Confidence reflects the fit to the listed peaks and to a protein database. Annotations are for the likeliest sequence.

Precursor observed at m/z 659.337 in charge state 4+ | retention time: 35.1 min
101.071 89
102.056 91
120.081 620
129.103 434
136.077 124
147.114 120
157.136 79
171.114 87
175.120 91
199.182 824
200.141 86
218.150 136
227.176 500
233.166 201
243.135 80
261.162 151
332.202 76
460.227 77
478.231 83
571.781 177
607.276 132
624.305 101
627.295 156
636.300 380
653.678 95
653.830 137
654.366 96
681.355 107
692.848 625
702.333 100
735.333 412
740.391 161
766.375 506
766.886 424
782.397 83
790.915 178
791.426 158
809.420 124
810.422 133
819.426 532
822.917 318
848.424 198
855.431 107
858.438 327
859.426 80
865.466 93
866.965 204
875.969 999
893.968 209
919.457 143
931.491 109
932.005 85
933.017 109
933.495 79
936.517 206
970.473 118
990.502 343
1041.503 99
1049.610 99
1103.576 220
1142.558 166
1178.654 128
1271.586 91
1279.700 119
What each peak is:
* 147.11 = y1
* 218.15 = y2
* 855.43 = y7
* 970.47 = y8
* 1041.50 = y9
* 1142.56 = y10
* 571.78 = y10(2+)
* 1271.59 = y11
* 636.30 = y11(2+)
* 692.85 = y12(2+)
* 766.38 = y13(2+)
* 822.92 = y14(2+)
* 858.44 = y15(2+)
* 893.97 = y16(2+)
* 478.23 = b4
* 607.28 = b5
* 735.33 = b6
* 848.42 = b7
* 919.46 = b8
* 460.23 = b8(2+)
* 990.50 = b9
* 1103.58 = b10
* 129.10 = y1-18
* 200.14 = y2-18
* 627.30 = y11-18(2+)
* 233.17 = internal LF-28
* 243.14 = internal LE
* 261.16 = internal LF
* 332.20 = internal ALF
* 101.07 = Q immonium
* 102.06 = E immonium
* 120.08 = F immonium
* 136.08 = Y immonium
Candidates:
1. KEGYEQLAALFLETADNEKEHAK, 99%
Explained intensity: 53%
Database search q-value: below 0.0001
Residues the ladder does not order: K1-Y4, N17-H21
Probably mixed in: IILGTAETEIATKFAEAAK [z=3] - b2 227.18, y9 936.52, y10 1049.61, y11 1178.65, y12 1279.70

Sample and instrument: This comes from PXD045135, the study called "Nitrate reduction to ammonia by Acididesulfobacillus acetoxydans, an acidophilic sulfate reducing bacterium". Biological source: Acididesulfobacillus acetoxydans. Proteolysis: trypsin. Setup: Orbitrap Exploris 480, HCD.